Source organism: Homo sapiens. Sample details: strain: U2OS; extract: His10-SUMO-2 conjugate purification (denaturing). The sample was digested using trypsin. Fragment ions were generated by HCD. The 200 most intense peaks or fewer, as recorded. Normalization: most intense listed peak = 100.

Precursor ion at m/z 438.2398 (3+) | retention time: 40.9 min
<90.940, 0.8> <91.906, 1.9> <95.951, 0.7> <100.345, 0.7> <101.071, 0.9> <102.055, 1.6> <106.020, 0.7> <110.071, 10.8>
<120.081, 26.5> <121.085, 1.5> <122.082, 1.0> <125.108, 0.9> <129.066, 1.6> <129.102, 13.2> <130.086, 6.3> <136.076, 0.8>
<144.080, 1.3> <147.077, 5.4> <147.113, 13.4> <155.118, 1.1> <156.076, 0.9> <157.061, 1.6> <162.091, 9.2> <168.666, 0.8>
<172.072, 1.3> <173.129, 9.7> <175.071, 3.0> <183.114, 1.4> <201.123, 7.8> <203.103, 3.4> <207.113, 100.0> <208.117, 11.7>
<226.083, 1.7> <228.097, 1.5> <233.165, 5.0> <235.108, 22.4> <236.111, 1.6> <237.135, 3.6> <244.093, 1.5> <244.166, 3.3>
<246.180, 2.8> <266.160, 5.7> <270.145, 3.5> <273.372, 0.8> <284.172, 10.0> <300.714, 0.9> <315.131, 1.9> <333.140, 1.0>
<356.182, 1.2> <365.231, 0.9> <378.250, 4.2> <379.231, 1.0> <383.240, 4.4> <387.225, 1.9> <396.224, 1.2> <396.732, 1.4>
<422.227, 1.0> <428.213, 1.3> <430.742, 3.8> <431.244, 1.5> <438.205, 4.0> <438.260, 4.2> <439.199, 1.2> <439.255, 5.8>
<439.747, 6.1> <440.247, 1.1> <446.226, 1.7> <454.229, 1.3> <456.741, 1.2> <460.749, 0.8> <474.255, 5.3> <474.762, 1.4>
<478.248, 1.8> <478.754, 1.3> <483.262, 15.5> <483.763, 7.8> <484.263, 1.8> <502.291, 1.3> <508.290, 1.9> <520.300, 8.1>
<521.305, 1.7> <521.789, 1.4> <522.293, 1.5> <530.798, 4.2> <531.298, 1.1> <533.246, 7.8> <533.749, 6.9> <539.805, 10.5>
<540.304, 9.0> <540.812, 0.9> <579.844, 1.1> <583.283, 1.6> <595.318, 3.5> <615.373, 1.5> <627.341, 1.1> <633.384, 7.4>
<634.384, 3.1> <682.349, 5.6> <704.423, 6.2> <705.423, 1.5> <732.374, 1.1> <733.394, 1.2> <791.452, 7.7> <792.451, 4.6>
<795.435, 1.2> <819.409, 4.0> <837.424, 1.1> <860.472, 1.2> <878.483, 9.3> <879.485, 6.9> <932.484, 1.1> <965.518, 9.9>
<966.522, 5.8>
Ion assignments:
immonium H	110.071
immonium F	120.081
immonium F isotope	121.085
y1-H2O	129.102
y1-NH3	130.086
internal-SS-CO	147.077
y1	147.113
internal-SS-H2O	157.061
internal-LS-CO	173.129
internal-SS	175.071
internal-LS-H2O	183.114
internal-LS	201.123
a2	207.113
a2 isotope	208.117
b2	235.108
b2 isotope	236.111
internal-HV	237.135
y2-H2O	266.160
y2	284.172
internal-SSSA	333.140
y3-H2O	365.231
y3	383.240
y7-H2O 2+	387.225
y8-H2O 2+	430.742
y8-H2O 2+ isotope	431.244
y9-H2O 2+	474.255
y9 2+	483.262
y9 2+ isotope	483.763
y9 2+ 2nd isotope	484.263
y4-H2O	502.291
y4	520.300
y4 isotope	521.305
y10-H2O 2+	530.798
y10-H2O 2+ isotope	531.298
y10 2+	539.805
y10 2+ isotope	540.304
y5	633.384
y5 isotope	634.384
y6	704.423
y6 isotope	705.423
y7	791.452
y7 isotope	792.451
y8-H2O	860.472
y8	878.483
y8 isotope	879.485
y9	965.518
y9 isotope	966.522
Proposed peptides: {"SFLSSSALHVHK": "very strong, 99%"}
Molecular formula: C59H93N17O17 | Calculated mass: 1311.6935 Da | Mass error: +3.1 ppm | Cleavages seen: 10 of 11 | Observed mass: 1311.698 Da